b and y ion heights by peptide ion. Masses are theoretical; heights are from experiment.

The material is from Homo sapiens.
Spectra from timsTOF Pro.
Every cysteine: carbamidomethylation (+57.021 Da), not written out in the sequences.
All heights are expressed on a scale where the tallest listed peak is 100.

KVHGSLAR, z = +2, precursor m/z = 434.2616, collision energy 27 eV
359.24	16	y3
365.23	46	b3
446.27	34	y4
503.29	100	y5
640.35	42	y6
739.42	44	y7

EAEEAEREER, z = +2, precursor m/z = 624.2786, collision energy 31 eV
201.09	57	b2
304.16	100	y2
459.17	57	b4
589.31	66	y4
944.40	57	b8
1073.44	49	b9
1118.51	35	y9

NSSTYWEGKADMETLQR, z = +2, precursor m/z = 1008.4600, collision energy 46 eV
303.18	73	y2
390.16	100	b4
517.31	62	y4
553.23	98	b5
646.35	93	y5
739.30	17	b6
777.39	72	y6
868.35	72	b7
892.42	92	y7
963.46	18	y8
1053.46	18	b9
1124.50	43	b10
1148.57	57	y10
1239.53	18	b11
1277.62	53	y11
1463.69	40	y12

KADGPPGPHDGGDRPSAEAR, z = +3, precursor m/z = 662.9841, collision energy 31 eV
246.16	71	y2
508.25	100	y10²⁺
565.76	69	y11²⁺
682.82	76	y13²⁺
759.86	56	y15²⁺
836.89	68	y17²⁺
871.40	94	b18²⁺
894.41	61	y18²⁺
929.92	63	y19²⁺
972.45	85	b10

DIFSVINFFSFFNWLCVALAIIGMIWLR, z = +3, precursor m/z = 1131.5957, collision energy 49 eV
229.12	46	b2
288.20	47	y2
376.19	73	b3
463.22	39	b4
474.28	17	y3
562.29	100	b5
587.37	24	y4
593.36	54	y10²⁺
675.37	59	b6
718.41	43	y5
775.43	73	y6
789.41	18	b7
888.51	46	y7
936.48	53	b8
1001.60	83	y8
1072.63	45	y9
1083.55	23	b9
1185.72	49	y10
1256.75	19	y11
1464.72	20	b12

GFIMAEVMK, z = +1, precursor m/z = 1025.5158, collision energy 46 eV
377.22	46	y3
506.26	100	y4
520.26	47	b5
577.30	65	y5
649.30	73	b6
708.34	26	y6
748.37	92	b7
879.41	52	b8

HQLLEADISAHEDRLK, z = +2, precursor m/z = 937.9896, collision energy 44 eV
266.12	100	b2
379.21	89	b3
416.30	18	y3
492.29	53	b4
531.32	65	y4
621.34	73	b5
660.37	66	y5
692.37	65	b6
797.43	89	y6
807.40	87	b7
920.48	16	b8
955.50	69	y8
1068.58	44	y9
1183.61	44	y10
1215.61	40	b11

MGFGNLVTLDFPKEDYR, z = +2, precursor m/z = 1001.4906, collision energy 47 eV
338.18	46	y2
507.20	100	b5
582.25	88	y4
620.29	54	b6
710.35	22	y5
719.35	68	b7
807.40	50	y6
954.47	42	y7
1048.51	82	b10
1069.49	20	y8
1182.58	80	y9
1283.63	80	y10
1549.77	20	b14